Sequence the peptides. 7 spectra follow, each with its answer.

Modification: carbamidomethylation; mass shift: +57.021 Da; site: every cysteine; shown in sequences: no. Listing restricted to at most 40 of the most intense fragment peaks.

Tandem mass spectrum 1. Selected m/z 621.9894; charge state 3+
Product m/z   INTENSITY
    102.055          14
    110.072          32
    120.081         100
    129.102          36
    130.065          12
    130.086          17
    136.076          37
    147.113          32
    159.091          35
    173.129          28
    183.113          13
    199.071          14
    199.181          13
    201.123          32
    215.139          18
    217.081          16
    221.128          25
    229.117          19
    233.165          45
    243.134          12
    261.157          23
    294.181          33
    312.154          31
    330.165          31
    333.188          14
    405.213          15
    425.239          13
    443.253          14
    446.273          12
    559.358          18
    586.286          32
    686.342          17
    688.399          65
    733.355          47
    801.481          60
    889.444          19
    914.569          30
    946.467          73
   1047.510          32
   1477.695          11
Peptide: IFTVENLTGGVFYEFK
Estimated probability: 99%
Modified residues: none
Calculated mass: 1862.9455 Da
Mass error: +0.5 ppm
Backbone bonds with an ion: 8 of 15
Taxon: Danio rerio
Peak labels: 147.113 = y1; 294.181 = y2; 586.286 = y4; 733.355 = y5; 889.444 = y7; 946.467 = y8; 1047.510 = y9; 261.157 = b2; 129.102 = y1-18; 130.086 = y1-17; 405.213 = y3-18; 233.165 = a2; 173.129 = int TV-28; 183.113 = int TV-18; 201.123 = int TV; 215.139 = int LT; 229.117 = int VE; 312.154 = int TVE-18; 330.165 = int TVE; 102.055 = imm E; 120.081 = imm F; 136.076 = imm Y

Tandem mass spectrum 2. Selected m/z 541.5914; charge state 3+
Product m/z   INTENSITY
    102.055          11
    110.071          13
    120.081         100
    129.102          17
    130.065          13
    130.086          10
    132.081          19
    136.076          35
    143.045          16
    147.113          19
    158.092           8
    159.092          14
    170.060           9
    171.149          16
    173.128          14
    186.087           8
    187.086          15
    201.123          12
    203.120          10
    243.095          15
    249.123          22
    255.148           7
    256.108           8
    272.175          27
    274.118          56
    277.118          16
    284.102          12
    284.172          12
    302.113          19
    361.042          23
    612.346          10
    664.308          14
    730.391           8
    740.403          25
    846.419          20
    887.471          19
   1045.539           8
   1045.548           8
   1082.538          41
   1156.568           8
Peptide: DWFEGTFGASLQHK
Estimated probability: 99%
Modified residues: none
Calculated mass: 1621.7525 Da
Mass error: -0.1 ppm
Backbone bonds with an ion: 7 of 13
Taxon: Danio rerio
Peak labels: 147.113 = y1; 284.172 = y2; 612.346 = y5; 740.403 = y7; 887.471 = y8; 1045.539 = y10; 302.113 = b2; 129.102 = y1-18; 130.086 = y1-17; 1156.568 = y11-18; 284.102 = b2-18; 274.118 = a2; 173.128 = int SL-28; 201.123 = int SL; 249.123 = int TF; 277.118 = int FE; 102.055 = imm E; 110.071 = imm H; 120.081 = imm F; 159.092 = imm W

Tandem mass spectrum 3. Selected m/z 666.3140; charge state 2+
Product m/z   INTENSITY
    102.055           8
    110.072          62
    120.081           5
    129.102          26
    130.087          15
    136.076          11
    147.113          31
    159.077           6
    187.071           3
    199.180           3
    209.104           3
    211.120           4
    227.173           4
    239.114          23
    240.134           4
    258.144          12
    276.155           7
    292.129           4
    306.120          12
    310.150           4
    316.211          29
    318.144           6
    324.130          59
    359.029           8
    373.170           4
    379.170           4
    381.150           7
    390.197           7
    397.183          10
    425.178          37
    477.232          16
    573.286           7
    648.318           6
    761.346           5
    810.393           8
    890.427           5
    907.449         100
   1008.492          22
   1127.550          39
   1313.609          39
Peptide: DAHTPGYLSNEK
Estimated probability: 99%
Modified residues: none
Calculated mass: 1330.6153 Da
Mass error: -1.4 ppm
Backbone bonds with an ion: 8 of 11
Taxon: Danio rerio
Peak labels: 147.113 = y1; 276.155 = y2; 390.197 = y3; 477.232 = y4; 810.393 = y7; 907.449 = y8; 1008.492 = y9; 573.286 = y10^2; 187.071 = b2; 324.130 = b3; 425.178 = b4; 129.102 = y1-18; 130.087 = y1-17; 258.144 = y2-18; 373.170 = y3-17; 890.427 = y8-17; 1127.550 = y10-18; 306.120 = b3-18; 159.077 = a2; 397.183 = a4; 209.104 = int AH; 211.120 = int HT-28; 239.114 = int HT; 310.150 = int AHT; 318.144 = int PGY; 102.055 = imm E; 110.072 = imm H; 136.076 = imm Y

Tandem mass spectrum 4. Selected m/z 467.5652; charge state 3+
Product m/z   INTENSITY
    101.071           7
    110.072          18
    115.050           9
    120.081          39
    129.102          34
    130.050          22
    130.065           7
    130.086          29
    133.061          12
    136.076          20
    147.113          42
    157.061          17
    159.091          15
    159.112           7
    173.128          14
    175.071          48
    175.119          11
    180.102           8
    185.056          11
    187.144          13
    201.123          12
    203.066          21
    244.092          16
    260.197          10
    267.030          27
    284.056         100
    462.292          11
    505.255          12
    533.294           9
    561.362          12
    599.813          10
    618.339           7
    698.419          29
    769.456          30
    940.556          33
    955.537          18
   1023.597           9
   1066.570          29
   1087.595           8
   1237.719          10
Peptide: DSDQWAHVTTIK
Estimated probability: 99%
Modified residues: none
Calculated mass: 1399.6732 Da
Mass error: +0.4 ppm
Backbone bonds with an ion: 8 of 11
Taxon: Danio rerio
Peak labels: 147.113 = y1; 260.197 = y2; 462.292 = y4; 561.362 = y5; 698.419 = y6; 769.456 = y7; 955.537 = y8; 599.813 = y10^2; 203.066 = b2; 129.102 = y1-18; 130.086 = y1-17; 1066.570 = y9-17; 533.294 = y9-18^2; 185.056 = b2-18; 175.071 = a2; 173.128 = int VT-28; 201.123 = int VT; 244.092 = int DQ; 101.071 = imm Q; 110.072 = imm H; 159.091 = imm W

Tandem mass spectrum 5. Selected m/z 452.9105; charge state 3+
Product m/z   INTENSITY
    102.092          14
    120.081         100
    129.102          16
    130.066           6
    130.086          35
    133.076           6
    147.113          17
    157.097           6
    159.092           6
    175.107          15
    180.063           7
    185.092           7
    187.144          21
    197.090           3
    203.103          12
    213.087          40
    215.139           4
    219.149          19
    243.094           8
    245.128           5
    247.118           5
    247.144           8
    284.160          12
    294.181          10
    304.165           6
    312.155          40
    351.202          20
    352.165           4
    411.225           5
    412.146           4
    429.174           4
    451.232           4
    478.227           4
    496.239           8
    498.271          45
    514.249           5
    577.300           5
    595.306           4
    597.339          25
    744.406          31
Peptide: TTPDVVFVFGFK
Estimated probability: 99%
Modified residues: none
Calculated mass: 1355.7125 Da
Mass error: -2.1 ppm
Backbone bonds with an ion: 8 of 11
Taxon: Danio rerio
Peak labels: 147.113 = y1; 294.181 = y2; 351.202 = y3; 498.271 = y4; 597.339 = y5; 744.406 = y6; 203.103 = b2; 514.249 = b5; 129.102 = y1-18; 130.086 = y1-17; 185.092 = b2-18; 496.239 = b5-18; 595.306 = b6-18; 175.107 = a2; 213.087 = int PD; 219.149 = int VF-28; 247.144 = int VF; 304.165 = int VFG; 312.155 = int PDV; 352.165 = int FGF; 411.225 = int PDVV; 451.232 = int FVFG; 120.081 = imm F

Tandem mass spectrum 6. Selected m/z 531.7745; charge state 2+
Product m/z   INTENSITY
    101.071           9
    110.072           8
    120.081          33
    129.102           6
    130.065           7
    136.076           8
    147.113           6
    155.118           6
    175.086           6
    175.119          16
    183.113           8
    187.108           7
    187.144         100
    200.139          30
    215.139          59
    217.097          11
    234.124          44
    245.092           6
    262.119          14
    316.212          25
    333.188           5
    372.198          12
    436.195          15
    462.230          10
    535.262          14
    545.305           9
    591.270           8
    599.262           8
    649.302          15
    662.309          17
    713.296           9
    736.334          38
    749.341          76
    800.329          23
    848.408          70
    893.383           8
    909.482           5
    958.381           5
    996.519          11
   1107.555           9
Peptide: TLVSAEESAR
Estimated probability: 99%
Modified residues: none
Calculated mass: 1061.5353 Da
Mass error: -0.8 ppm
Backbone bonds with an ion: 7 of 9
Taxon: Danio rerio
Peak labels: 175.119 = y1; 333.188 = y3; 462.230 = y4; 591.270 = y5; 662.309 = y6; 749.341 = y7; 848.408 = y8; 215.139 = b2; 187.144 = a2; 187.108 = int VS

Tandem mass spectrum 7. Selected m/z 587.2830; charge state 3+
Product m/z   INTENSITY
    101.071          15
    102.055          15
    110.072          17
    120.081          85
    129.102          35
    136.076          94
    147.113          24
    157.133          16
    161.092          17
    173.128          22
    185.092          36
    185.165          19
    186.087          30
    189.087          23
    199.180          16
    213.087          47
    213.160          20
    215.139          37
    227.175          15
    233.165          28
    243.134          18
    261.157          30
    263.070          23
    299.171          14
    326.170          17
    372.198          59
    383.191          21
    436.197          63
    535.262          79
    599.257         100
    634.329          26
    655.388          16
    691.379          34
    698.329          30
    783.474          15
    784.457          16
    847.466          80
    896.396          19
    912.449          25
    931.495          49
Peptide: TSIGQITVDM[+15.9949]VYGGM[+15.9949]R
Estimated probability: 90%
Modified residues: oxidation on M10 and oxidation on M15
Calculated mass: 1758.8281 Da
Mass error: -0.5 ppm
Backbone bonds with an ion: 4 of 15
Taxon: Danio rerio
Peak labels: 436.197 = y4; 599.257 = y5; 698.329 = y6; 189.087 = b2; 372.198 = y4-64; 535.262 = y5-64; 634.329 = y6-64; 896.396 = y8-64; 161.092 = a2; 299.171 = int IGQ; 101.071 = imm Q; 136.076 = imm Y

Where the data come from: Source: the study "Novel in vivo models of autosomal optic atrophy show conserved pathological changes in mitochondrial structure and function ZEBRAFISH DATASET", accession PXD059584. Taxonomy: Danio rerio. The study tests how loss of Opa1, the gene behind autosomal optic atrophy, affects mitochondrial proteins in vivo, using zebrafish opa1 crispant larvae. Heads of opa1 crispant and buffer-injected control larvae at about 123 hours post fertilisation were compared by label-free proteomics. The digesting enzyme was trypsin. The instrument was Q Exactive. Fragment peaks have been charge-reduced to 1+ wherever their charge could be determined.